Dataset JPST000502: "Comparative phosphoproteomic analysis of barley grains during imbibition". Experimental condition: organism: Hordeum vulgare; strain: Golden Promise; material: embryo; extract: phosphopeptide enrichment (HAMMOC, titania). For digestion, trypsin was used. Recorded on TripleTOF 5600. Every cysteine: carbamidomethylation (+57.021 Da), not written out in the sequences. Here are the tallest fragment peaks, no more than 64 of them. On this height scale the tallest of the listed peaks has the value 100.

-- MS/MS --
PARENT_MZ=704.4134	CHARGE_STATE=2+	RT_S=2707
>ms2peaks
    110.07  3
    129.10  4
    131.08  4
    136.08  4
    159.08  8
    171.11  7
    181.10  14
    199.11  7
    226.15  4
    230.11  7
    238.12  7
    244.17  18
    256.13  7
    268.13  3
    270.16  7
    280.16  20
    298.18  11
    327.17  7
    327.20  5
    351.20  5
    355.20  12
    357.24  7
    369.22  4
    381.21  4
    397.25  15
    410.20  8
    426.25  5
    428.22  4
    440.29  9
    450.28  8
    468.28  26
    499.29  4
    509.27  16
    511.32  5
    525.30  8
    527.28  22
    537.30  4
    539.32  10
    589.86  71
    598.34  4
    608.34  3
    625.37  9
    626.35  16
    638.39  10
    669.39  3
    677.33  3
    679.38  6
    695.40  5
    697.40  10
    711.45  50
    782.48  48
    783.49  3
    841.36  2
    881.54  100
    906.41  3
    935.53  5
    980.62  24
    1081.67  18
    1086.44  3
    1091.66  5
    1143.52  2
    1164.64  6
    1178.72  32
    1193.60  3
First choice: SAAPTVVAPSAVLPK (0.99)
PTMs: none | Formula: C64H110N16O19 | Monoisotopic mass: 1406.8133 Da | Error: -0.8 ppm | Share of listed intensity explained: 81% | Bond coverage: 9 of 14 | Observed mass: 1406.812 Da | Residues the ladder does not order: S1-A2, P9-V12, P14-K15
Fragment ions: 244.17 y2; 357.24 y3; 711.45 y7; 782.48 y8; 881.54 y9; 980.62 y10; 1081.67 y11; 1178.72 y12; 589.86 y12++; 625.37 y13++; 159.08 b2; 230.11 b3; 327.17 b4; 428.22 b5; 527.28 b6; 626.35 b7; 697.40 b8; 226.15 y2-H2O; 410.20 b5-H2O; 509.27 b6-H2O; 608.34 b7-H2O; 679.38 b8-H2O; 669.39 a8; 695.40 precursor-H2O++; 171.11 int VA; 181.10 int PT-H2O; 199.11 int PT; 256.13 int APS; 280.16 int PTV-H2O; 298.18 int PTV; 355.20 int VAPS; 397.25 int PTVV; 468.28 int PTVVA